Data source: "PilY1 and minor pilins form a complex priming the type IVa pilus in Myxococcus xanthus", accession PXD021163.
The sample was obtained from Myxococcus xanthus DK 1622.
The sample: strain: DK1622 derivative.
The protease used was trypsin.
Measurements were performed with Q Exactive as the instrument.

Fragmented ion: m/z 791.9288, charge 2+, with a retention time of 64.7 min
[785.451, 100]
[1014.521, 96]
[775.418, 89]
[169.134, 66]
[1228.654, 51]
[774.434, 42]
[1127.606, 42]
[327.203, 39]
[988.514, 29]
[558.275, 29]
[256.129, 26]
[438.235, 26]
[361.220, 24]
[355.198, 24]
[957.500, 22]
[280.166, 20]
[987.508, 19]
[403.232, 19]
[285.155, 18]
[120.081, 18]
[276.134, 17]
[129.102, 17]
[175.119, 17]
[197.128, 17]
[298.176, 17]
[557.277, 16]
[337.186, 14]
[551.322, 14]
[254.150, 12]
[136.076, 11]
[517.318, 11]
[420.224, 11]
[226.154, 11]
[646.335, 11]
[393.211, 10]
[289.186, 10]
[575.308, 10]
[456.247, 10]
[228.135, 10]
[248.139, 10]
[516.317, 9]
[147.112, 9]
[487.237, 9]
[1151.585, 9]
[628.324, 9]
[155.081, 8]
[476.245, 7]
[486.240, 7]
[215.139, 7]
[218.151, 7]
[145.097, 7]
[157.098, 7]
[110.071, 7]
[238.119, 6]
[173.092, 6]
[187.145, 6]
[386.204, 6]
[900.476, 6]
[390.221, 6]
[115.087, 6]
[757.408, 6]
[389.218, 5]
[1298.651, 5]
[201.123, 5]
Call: TGPVTIGGDPLVDSVR
Est. probability: 99%
Formula: C68H115N19O24; Cleavages seen: 10 of 15; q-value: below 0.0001; Species: Myxococcus xanthus
Peak annotations: y7 (785.451), y10 (1014.521), int. PV-CO (169.134), y12 (1228.654), y11 (1127.606), a4 (327.203), b3 (256.129), b5-H2O (438.235), y3 (361.220), b4 (355.198), y9 (957.500), int. PVT-H2O (280.166), y1 (175.119), int. PV (197.128), int. PVT (298.176), b4-H2O (337.186), b6-H2O (551.322), int. GPV (254.150), b5 (456.247), a3 (228.135), int. GP (155.081), y4 (476.245), int. TI (215.139), b3-H2O (238.119), int. TI-CO (187.145), y8 (900.476), int. VT (201.123)